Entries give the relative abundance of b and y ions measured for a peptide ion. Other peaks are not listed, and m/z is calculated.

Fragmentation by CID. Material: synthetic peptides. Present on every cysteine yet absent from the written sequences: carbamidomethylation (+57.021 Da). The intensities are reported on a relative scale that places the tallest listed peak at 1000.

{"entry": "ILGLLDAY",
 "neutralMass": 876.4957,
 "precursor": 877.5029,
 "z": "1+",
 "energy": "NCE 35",
 "mz_values": [253.118,284.197,368.145,397.281,481.229,510.365,594.313,625.392,651.335,696.429,764.419],
 "intensity_values": [10,110,50,250,150,230,70,320,330,1000,30],
 "ion": ["y2","b3","y3","b4","y4","b5","y5","b6","y6","b7","y7"]}

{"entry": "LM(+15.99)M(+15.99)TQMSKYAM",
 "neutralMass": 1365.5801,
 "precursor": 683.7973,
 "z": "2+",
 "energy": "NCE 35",
 "mz_values": [221.095,261.127,384.159,408.162,480.220,492.222,509.210,512.254,553.738,573.753,599.286,609.272,627.255,637.268,730.326,768.309,855.341,858.385,959.432,983.436,1106.468,1146.499,1217.536],
 "intensity_values": [30,60,50,130,10,40,30,90,70,330,140,1000,60,120,60,130,110,30,340,130,160,140,70],
 "ion": ["y2","b2","y3","b3","y8++","b8++","b4","y4","y9++","b9++","y5","b10++","y10++","b5","y6","b6","b7","y7","y8","b8","y9","b9","b10"]}

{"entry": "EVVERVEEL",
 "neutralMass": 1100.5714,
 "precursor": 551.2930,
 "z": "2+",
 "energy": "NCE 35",
 "mz_values": [229.118,261.145,328.187,356.703,390.187,421.224,437.237,457.229,485.746,489.255,613.330,645.357,712.399,774.399,841.441,873.468,970.484,972.536],
 "intensity_values": [120,140,20,40,70,90,130,20,1000,50,40,120,80,130,330,190,100,310],
 "ion": ["b2","y2","b3","b6++","y3","b7++","y7++","b4","b8++","y4","b5","y5","b6","y6","b7","y7","b8","y8"]}

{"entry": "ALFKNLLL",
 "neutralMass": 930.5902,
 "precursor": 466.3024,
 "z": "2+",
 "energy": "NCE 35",
 "mz_values": [132.102,185.128,245.186,332.197,344.213,374.242,400.755,430.784,574.335,600.408,687.419,747.476,800.503],
 "intensity_values": [20,200,80,50,80,80,710,40,20,80,420,620,1000],
 "ion": ["y1","b2","y2","b3","b6++","y6++","b7++","y7++","b5","y5","b6","y6","b7"]}

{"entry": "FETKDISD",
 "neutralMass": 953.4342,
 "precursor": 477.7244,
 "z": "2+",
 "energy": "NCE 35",
 "mz_values": [221.077,277.118,334.161,378.166,411.206,577.283,621.288,678.330,734.372,807.373,821.404],
 "intensity_values": [150,440,10,40,110,60,20,1000,180,40,160],
 "ion": ["y2","b2","y3","b3","b7++","y5","b5","y6","b6","y7","b7"]}

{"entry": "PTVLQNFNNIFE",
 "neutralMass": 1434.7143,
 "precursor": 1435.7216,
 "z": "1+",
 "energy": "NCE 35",
 "mz_values": [539.319,636.299,653.362,783.367,800.430,897.410,914.473,1025.469,1028.516,1138.553,1141.600,1237.621,1288.668,1338.669],
 "intensity_values": [40,100,60,80,120,100,180,70,160,70,1000,50,520,260],
 "ion": ["b5","y5","b6","y6","b7","y7","b8","y8","b9","y9","b10","y10","b11","y11"]}